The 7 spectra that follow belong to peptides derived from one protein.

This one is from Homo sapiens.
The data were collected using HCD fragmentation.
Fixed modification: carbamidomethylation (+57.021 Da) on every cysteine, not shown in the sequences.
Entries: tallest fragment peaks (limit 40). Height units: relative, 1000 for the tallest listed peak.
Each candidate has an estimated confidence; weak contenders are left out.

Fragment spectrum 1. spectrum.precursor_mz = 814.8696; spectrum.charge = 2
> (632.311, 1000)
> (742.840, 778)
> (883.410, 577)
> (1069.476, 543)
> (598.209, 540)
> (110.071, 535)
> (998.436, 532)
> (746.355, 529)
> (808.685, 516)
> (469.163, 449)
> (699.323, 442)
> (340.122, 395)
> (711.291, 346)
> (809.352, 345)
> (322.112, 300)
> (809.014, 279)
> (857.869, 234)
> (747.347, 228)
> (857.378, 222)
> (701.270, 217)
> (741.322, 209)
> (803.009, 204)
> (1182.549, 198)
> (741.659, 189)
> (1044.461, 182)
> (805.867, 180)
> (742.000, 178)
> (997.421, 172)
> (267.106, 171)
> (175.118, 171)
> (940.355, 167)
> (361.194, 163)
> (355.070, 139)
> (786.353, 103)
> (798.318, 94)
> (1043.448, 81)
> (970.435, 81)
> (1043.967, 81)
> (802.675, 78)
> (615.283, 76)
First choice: GSSTNLADHNPSSWR
Probability: 99%
Ion assignments:
110.071: Imm-H
175.118: y1
361.194: y2
615.283: y5-NH3
632.311: y5
699.323: y12++
742.840: y13++
746.355: y6
786.353: y14++
805.867: prec-H2O++
883.410: y7
997.421: b10
998.436: y8
1069.476: y9
1182.549: y10

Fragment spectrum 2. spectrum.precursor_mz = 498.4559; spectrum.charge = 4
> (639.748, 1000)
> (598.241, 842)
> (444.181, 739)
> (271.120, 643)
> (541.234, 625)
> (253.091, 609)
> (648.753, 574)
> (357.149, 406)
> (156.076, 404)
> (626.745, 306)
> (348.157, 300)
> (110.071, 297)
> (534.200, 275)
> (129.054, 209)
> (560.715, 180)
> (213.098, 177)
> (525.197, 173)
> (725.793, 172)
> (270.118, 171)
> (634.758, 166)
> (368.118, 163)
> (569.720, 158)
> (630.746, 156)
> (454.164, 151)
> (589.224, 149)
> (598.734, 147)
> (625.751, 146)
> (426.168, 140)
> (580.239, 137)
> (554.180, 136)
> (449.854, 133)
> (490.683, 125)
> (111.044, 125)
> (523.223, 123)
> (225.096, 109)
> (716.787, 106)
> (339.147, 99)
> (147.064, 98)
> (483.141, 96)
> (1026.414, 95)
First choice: DHDDATSTHSAGTPGPSSGGH
Probability: 99%
Ion assignments:
110.071: Imm-H
156.076: y1
213.098: y2
225.096: a2
253.091: b2
270.118: y3
271.120: y6++
339.147: y8-H2O++
348.157: y8++
357.149: y4
368.118: b3
426.168: y5-H2O
444.181: y5
483.141: b4
490.683: b9++
523.223: y6-H2O
525.197: b10-H2O++
534.200: b10++
541.234: y6
554.180: b5
560.715: b11-H2O++
569.720: b11++
580.239: y19+++
589.224: b12-H2O++
639.748: b13-H2O++
648.753: b13++
716.787: b15-H2O++
725.793: b15++

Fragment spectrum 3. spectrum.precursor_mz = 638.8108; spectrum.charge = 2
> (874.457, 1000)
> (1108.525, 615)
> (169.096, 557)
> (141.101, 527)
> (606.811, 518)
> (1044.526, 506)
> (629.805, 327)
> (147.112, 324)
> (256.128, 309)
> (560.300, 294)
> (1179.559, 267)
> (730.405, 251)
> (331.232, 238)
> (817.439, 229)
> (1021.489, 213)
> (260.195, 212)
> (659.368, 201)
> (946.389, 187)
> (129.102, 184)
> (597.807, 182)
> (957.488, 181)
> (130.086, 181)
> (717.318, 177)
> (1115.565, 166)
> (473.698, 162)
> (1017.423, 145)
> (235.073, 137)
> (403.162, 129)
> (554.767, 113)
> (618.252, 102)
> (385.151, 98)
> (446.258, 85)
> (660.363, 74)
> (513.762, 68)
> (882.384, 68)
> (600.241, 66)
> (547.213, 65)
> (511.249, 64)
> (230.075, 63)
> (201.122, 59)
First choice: PASM[Oxidation]GSAVNDALK
Probability: 99%
Ion assignments:
129.102: y1-H2O
130.086: y1-NH3
141.101: a2
147.112: y1
169.096: b2
230.075: internal-ND
235.073: internal-SM[Oxidation]
256.128: b3
260.195: y2
331.232: y3
385.151: b4-H2O
403.162: b4
446.258: y4
511.249: y10++
547.213: b6
554.767: y11++
560.300: y5
600.241: b7-H2O
606.811: prec-CH4SO++
618.252: b7
629.805: prec-H2O++
659.368: y6
717.318: b8
730.405: y7
817.439: y8
874.457: y9
882.384: b10-CH4SO
946.389: b10
957.488: y10-CH4SO
1017.423: b11
1021.489: y10
1044.526: y11-CH4SO
1108.525: y11
1115.565: y12-CH4SO
1179.559: y12

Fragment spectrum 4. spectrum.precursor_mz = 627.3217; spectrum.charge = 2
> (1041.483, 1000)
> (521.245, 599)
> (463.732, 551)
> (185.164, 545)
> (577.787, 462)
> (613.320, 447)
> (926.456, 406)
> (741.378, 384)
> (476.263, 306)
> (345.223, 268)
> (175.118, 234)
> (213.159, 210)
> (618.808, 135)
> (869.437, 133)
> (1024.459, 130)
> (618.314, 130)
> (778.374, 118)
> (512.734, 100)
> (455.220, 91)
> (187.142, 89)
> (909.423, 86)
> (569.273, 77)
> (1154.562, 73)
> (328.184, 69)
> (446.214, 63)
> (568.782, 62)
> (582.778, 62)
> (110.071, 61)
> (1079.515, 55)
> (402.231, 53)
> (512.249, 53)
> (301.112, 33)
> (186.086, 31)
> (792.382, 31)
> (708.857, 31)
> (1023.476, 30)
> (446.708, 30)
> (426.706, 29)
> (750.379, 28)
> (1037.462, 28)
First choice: VLDGQQHMGIR
Probability: 99%
Ion assignments:
110.071: Imm-H
175.118: y1
185.164: a2
186.086: internal-GQ
213.159: b2
301.112: internal-DGQ
328.184: b3
345.223: y3
426.706: y7-NH3++
463.732: y8++
476.263: y4
512.734: y9-NH3++
521.245: y9++
568.782: y10-H2O++
569.273: y10-NH3++
577.787: y10++
613.320: y5
618.314: prec-H2O++
618.808: prec-NH3++
741.378: y6
778.374: b7
869.437: y7
909.423: b8
926.456: y8
1023.476: y9-H2O
1024.459: y9-NH3
1041.483: y9
1079.515: b10
1154.562: y10

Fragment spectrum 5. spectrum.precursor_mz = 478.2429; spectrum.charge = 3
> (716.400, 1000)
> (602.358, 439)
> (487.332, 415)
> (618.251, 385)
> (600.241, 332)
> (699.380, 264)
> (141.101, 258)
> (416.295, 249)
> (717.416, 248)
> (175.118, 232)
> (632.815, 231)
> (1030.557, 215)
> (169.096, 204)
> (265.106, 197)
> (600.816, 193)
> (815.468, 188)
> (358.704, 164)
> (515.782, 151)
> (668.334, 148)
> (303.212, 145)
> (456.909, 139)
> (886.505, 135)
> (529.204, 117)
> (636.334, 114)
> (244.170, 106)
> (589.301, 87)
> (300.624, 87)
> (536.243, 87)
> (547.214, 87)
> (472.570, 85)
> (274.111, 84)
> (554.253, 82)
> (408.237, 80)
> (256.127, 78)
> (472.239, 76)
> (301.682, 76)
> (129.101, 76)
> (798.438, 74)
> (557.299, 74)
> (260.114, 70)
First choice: PASM[Oxidation]GSAVNDALKR
Probability: 99%
Ion assignments:
141.101: a2
169.096: b2
175.118: y1
244.170: y4++
256.127: b3
301.682: y5++
303.212: y2
358.704: y6++
408.237: y7++
416.295: y3
456.909: prec-CH4SO+++
472.239: prec-H2O+++
472.570: prec-NH3+++
487.332: y4
515.782: y10++
529.204: b6-H2O
547.214: b6
554.253: b7-CH4SO
557.299: y11-CH4SO++
589.301: y11++
600.241: b7-H2O
600.816: y12-CH4SO++
602.358: y5
618.251: b7
632.815: y12++
636.334: y13-CH4SO++
668.334: y13++
699.380: y6-NH3
716.400: y6
798.438: y7-NH3
815.468: y7
886.505: y8
1030.557: y10

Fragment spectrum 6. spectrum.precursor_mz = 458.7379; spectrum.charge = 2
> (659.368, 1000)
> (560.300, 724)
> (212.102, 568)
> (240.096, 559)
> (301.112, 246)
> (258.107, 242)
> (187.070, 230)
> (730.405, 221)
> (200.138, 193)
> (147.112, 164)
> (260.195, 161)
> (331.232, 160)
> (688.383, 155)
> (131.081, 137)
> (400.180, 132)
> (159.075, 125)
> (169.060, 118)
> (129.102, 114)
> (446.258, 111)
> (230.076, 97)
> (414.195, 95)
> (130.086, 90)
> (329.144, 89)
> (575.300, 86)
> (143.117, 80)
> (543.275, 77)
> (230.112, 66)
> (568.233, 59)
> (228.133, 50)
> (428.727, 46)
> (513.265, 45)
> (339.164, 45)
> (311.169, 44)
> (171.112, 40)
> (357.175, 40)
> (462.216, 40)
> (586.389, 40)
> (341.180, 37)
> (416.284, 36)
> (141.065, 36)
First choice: [Acetyl]-GSAVNDALK
Probability: 99%
Ion assignments:
129.102: y1-H2O
130.086: y1-NH3
143.117: internal-AV-CO
147.112: y1
159.075: a2
169.060: b2-H2O
171.112: internal-AV
187.070: b2
230.076: internal-ND
230.112: a3
240.096: b3-H2O
258.107: b3
260.195: y2
301.112: internal-NDA
329.144: internal-VND
331.232: y3
339.164: b4-H2O
357.175: b4
400.180: internal-AVND
414.195: internal-NDAL
446.258: y4
543.275: y5-NH3
560.300: y5
568.233: b6-H2O
659.368: y6
730.405: y7

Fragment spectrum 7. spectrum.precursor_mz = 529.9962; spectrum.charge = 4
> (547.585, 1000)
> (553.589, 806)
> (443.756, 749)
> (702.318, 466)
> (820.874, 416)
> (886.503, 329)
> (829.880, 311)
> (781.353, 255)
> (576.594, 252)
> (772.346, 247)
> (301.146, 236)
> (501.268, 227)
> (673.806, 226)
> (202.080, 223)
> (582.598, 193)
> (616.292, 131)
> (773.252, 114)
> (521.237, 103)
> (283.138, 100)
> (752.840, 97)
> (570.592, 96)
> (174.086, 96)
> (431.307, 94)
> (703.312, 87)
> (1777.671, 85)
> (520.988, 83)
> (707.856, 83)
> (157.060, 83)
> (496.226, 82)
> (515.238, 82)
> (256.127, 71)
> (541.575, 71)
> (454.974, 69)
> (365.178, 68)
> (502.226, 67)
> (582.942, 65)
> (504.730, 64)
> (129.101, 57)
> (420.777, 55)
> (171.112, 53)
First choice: NSVASPGTGDDDDPDKDKKR
Probability: 99%
Ion assignments:
171.112: internal-VA
174.086: a2
202.080: b2
256.127: internal-ASP
283.138: b3-H2O
301.146: b3
431.307: y3
443.756: y7++
501.268: y8++
502.226: y13+++
521.237: y14+++
553.589: y15+++
582.598: y16+++
616.292: y10++
673.806: y11++
702.318: y12++
752.840: y13++
772.346: y14-H2O++
781.353: y14++
820.874: y15-H2O++
829.880: y15++
886.503: y7

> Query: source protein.
Homeobox protein Meis2 (MEIS2, O14770).

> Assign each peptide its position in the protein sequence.
PASMGSAVNDALK (62-74), PASMGSAVNDALKR (62-75), GSAVNDALK (66-74), GSSTNLADHNPSSWR (205-219), DHDDATSTHSAGTPGPSSGGH (220-240), NSVASPGTGDDDDPDKDKKR (257-276), VLDGQQHMGIR (370-380).

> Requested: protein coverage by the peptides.
Of the 477 residues in the protein, the peptides cover 81, or 17%.